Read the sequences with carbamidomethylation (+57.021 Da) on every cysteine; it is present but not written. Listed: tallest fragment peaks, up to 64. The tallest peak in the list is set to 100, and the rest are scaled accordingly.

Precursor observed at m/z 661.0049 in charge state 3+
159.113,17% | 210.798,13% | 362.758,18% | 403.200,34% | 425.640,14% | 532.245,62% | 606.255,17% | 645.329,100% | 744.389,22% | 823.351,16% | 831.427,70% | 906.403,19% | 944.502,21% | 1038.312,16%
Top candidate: FAEQEFATLLSVLENNR
Confidence: very likely, 90%
PTMs: none
Theoretical neutral mass: 1979.9953 Da
Mass error: -1.2 ppm
Share of listed intensity explained: 74%
Observed mass: 1979.993 Da
What each peak is: 403.200 = y3; 532.245 = y4; 645.329 = y5; 744.389 = y6; 831.427 = y7; 944.502 = y8; 823.351 = b7

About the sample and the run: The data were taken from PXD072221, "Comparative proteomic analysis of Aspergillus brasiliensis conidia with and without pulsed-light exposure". The sample is from Aspergillus brasiliensis CBS 101740. Conditions of this sample: strain: CBS 101740; material: conidia; treatment: pulsed light; dose: 1.24 J/cm2. Cleavage enzyme: trypsin. MS used: Q Exactive HF.